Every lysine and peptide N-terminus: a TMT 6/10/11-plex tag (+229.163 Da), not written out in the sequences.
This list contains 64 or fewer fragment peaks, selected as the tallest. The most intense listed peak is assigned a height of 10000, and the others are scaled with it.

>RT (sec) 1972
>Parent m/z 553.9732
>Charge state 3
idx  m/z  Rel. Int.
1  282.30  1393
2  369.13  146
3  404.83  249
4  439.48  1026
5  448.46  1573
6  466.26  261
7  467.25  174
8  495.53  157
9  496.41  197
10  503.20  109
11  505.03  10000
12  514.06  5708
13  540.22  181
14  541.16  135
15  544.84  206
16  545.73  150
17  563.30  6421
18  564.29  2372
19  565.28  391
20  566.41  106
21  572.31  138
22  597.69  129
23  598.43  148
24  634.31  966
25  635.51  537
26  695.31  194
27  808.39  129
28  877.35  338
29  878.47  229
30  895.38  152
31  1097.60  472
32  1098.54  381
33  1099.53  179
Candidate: APPAELSMAPPPPR
Conf.: confident
Formula: C72[13C]4H123N18[15N]O20S
Calculated monoisotopic mass: 1658.9017 Da
Precursor mass error: -2.4 ppm
Cleavages seen: 5 of 13
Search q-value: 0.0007
Species: Homo sapiens
Measured neutral mass: 1658.898 Da
Ions assigned:
ion	m/z
b8-H2O^2	505.03
y5	563.30
b8^2	514.06
y5 isotope	564.29
b7^2	448.46
y5^2	282.30
b7-H2O^2	439.48
y6	634.31
b9	1097.60
b9 isotope	1098.54
y4	466.26
b6^2	404.83

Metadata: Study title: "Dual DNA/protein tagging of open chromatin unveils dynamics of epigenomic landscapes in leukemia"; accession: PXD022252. Species sampled: Homo sapiens. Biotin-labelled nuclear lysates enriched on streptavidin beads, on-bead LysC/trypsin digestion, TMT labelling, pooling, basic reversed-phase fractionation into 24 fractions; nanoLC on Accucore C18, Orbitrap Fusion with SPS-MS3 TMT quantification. Conditions of this sample: material: nuclear lysate; extract: streptavidin enrichment of biotin-tagged chromatin proteins. Cleavage enzyme: trypsin. Spectra were acquired by CID fragmentation; the instrument was LTQ Orbitrap. Low-resolution MS/MS; allow 0.5 m/z on fragment masses.